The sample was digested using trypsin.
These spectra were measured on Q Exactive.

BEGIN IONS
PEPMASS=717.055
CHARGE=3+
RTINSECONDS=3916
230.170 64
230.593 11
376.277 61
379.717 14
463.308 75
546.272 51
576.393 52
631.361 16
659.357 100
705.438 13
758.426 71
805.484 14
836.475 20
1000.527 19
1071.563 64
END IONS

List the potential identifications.
(tmt)-NDSIVAGGGAIEMELSK(tmt) (confidence 99%)

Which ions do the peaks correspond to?
230.170 = tag ion; 376.277 = y1; 463.308 = y2; 546.272 = b3; 576.393 = y3; 631.361 = a4; 659.357 = b4; 705.438 = y4; 758.426 = b5; 836.475 = y5; 1000.527 = b9; 1071.563 = b10